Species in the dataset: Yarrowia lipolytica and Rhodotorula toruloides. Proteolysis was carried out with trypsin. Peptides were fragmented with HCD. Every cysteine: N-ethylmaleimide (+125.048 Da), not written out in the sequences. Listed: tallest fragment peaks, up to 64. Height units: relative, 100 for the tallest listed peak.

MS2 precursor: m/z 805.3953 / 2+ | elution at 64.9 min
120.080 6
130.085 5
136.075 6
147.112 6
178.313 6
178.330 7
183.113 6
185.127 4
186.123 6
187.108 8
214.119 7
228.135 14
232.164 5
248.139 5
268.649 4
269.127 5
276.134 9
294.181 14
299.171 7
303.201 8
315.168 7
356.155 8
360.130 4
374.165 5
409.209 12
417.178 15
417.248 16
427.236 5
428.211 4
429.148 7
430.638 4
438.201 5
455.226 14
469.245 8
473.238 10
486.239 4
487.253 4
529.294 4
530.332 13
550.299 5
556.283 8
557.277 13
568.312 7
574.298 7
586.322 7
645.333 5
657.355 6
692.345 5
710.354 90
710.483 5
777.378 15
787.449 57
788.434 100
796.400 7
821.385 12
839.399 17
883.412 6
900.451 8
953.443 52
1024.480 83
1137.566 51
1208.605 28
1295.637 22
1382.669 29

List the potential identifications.
  GAVSSALANEPGFDFK | high, 99%

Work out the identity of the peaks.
{"y1": 147.112, "y2": 294.181, "y3": 409.209, "y4": 556.283, "y6": 710.354, "y7": 839.399, "y8": 953.443, "y9": 1024.480, "y10": 1137.566, "y11": 1208.605, "y12": 1295.637, "y13": 1382.669, "b3": 228.135, "b4": 315.168, "b6": 473.238, "b7": 586.322, "b8": 657.355, "b10": 900.451, "y1-NH3": 130.085, "y6-H2O": 692.345, "y7-H2O": 821.385, "b6-H2O": 455.226, "b7-H2O": 568.312, "b10-NH3": 883.412, "prec-H2O++": 796.400, "int. VS": 187.108, "int. LAN": 299.171, "int. PGFD": 417.178, "immonium F": 120.080}

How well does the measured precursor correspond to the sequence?
With a calculated m/z of 805.3965, the error comes to -1.5 ppm.